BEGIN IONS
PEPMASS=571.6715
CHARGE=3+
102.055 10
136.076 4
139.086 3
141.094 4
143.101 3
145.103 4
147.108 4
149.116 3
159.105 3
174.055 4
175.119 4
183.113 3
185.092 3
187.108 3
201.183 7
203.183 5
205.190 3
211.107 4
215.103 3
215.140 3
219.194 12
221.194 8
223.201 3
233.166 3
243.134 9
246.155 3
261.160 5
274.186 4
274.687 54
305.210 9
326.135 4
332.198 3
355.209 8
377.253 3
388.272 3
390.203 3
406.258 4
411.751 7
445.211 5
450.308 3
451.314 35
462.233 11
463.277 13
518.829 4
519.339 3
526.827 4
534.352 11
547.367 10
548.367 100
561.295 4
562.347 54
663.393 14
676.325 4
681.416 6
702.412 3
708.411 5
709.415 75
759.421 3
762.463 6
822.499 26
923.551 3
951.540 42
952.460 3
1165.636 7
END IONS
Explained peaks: 451.314 y1 +K(itraq8); 548.367 y2 +P; 274.687 y2++; 663.393 y3 +D; 332.198 y3++; 762.463 y4 +V; 406.258 b1 +(itraq8)-T; 463.277 b2 +G; 562.347 b3 +V; 709.415 b4 +F; 822.499 b5 +L; 951.540 b6 +E; 1165.636 b8 +VD; 534.352 a3; 681.416 a4; 923.551 a6; 187.108 int(VD-CO); 215.103 int(VD); 215.140 int(LE-CO); 243.134 int(LE); 261.160 int(FL); 390.203 int(FLE); 102.055 immonium E; 305.210 whole tag
Peptide call: (itraq8)-TGVFLEVDPK(itraq8) (prob. 99%)
Mods: an iTRAQ 8-plex tag on the N-terminus and an iTRAQ 8-plex tag on K10
Molecular formula: C65[13C]14H129N17[15N]2O22
Calculated mass: 1711.9970 Da
Precursor mass error: -2.5 ppm
Intensity explained: 73%
Cleavages seen: 9 of 9
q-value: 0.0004
Protein match: PPIase cyclophilin-type domain-containing protein (PTTT1_LOCUS42524, A0A8J9SEL2)
Protein's organism: Phaeodactylum tricornutum
Precursor neutral mass: 1711.993 Da

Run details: The material is from Phaeodactylum tricornutum. The sample: material: cells. Cleavage enzyme: trypsin. Analysis was carried out on LTQ Orbitrap Velos.